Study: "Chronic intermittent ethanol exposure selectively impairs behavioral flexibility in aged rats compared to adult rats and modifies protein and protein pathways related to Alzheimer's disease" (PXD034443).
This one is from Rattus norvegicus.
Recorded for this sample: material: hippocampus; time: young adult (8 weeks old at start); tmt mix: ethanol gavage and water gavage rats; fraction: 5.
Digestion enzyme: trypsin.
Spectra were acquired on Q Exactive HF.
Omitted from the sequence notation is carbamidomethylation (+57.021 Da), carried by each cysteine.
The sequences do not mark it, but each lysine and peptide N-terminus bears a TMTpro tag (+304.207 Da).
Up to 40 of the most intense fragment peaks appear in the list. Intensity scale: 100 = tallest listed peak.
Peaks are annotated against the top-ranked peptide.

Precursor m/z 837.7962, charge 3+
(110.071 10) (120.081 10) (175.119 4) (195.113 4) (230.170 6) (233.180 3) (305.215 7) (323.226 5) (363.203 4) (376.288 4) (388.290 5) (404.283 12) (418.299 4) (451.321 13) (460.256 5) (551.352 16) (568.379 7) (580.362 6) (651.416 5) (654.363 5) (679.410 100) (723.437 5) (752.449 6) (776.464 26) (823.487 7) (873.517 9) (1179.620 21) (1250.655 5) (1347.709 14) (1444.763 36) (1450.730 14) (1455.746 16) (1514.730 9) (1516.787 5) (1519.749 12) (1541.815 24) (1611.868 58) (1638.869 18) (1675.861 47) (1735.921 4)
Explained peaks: 120.081 is imm. F; 195.113 is internal-PP; 305.215 is whole tag; 363.203 is internal-PPPA; 376.288 is a1; 404.283 is b1; 451.321 is y1; 460.256 is internal-PPPPA; 551.352 is b2; 580.362 is y2; 651.416 is a3; 679.410 is b3; 752.449 is y4; 776.464 is b4; 823.487 is y5; 873.517 is b5; 1179.620 is y9; 1250.655 is y10; 1347.709 is y11; 1444.763 is y12; 1541.815 is y13; 1638.869 is y14; 1735.921 is y15
Ranking: {"VFQPPPPPPAPSGDAATEK": "high, 99%"}
Mods: only the fixed ones | Formula: C103[13C]14H181N23[15N]4O33 | Calculated mass: 2510.3666 Da | Bond coverage: 14 of 18 | Order not fixed by the main ion series: P11-D14, A16-T17